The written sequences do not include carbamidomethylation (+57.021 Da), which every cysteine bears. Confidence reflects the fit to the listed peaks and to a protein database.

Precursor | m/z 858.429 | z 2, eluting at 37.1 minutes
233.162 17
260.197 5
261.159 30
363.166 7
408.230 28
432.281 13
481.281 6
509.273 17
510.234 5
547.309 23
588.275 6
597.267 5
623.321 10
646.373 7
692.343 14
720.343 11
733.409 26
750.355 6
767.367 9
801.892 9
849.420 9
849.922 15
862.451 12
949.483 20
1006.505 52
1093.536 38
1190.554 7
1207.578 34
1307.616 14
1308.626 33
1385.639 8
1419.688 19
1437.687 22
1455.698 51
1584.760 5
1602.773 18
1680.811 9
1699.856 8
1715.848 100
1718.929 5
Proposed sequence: IFFTNSGSESVDTALK (0.99)
Modifications: none
Formula: C76H118N18O27
Theoretical neutral mass: 1714.8414 Da
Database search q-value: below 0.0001
From protein: Omega-aminotransferase (aptA, Q9A3Q9)
Residues: 106-121
Neutral mass: 1714.843 Da
Order taken from the database: T13-A14, L15-K16
Fragment matches: 233.162 a2; 260.197 y2; 261.159 b2; 363.166 int. FTN; 408.230 b3; 432.281 y4; 481.281 a4; 509.273 b4; 510.234 int. FFTN; 547.309 y5; 623.321 b5; 646.373 y6; 692.343 b6-H2O; 733.409 y7; 767.367 b7; 801.892 y15^2; 849.420 precursor-H2O^2; 849.922 precursor-NH3^2; 862.451 y8; 949.483 y9; 1006.505 y10; 1093.536 y11; 1190.554 y12-NH3; 1207.578 y12; 1308.626 y13; 1437.687 y14-H2O; 1455.698 y14; 1584.760 y15-H2O; 1602.773 y15; 1715.848 precursor

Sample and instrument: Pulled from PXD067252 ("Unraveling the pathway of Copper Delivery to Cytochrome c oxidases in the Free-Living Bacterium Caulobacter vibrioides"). Species: Caulobacter vibrioides NA1000. Recorded for this sample: strain: NA1000; material: whole cells. Digestion was done with trypsin. MS used: timsTOF Pro.